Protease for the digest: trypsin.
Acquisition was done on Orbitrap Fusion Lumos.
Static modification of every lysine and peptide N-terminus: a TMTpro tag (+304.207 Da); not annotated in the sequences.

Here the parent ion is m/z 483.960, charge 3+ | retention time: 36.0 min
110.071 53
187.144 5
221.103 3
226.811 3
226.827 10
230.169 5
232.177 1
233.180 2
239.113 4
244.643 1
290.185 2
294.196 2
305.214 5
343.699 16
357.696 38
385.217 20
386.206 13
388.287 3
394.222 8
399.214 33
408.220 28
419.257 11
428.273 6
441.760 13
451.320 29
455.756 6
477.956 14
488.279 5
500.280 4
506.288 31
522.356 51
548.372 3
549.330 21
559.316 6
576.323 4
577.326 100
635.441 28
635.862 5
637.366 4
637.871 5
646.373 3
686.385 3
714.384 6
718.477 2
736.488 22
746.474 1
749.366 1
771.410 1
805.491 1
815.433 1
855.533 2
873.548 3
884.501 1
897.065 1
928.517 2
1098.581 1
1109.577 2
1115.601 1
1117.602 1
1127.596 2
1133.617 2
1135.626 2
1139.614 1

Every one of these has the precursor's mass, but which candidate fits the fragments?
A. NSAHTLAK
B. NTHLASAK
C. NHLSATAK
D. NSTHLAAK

Candidate A, NSAHTLAK. Looking at matched b and y ions, we get 14 for A, 5 for B, 5 for C and 6 for D.

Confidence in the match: 99%
Interpreted peaks:
* 110.071 = imm(H)
* 221.103 = internal-HT-H2O
* 239.113 = internal-HT
* 305.214 = intact tag
* 357.696 = b4++
* 399.214 = b5-H2O++
* 408.220 = b5++
* 419.257 = b1
* 428.273 = y5-H2O++
* 451.320 = y1
* 455.756 = b6-H2O++
* 477.956 = precursor-H2O+++
* 488.279 = b2-H2O
* 500.280 = b7++
* 506.288 = b2
* 522.356 = y2
* 549.330 = a3
* 559.316 = b3-H2O
* 577.326 = b3
* 635.441 = y3
* 686.385 = a4
* 714.384 = b4
* 718.477 = y4-H2O
* 736.488 = y4
* 815.433 = b5
* 855.533 = y5-H2O
* 873.548 = y5
* 928.517 = b6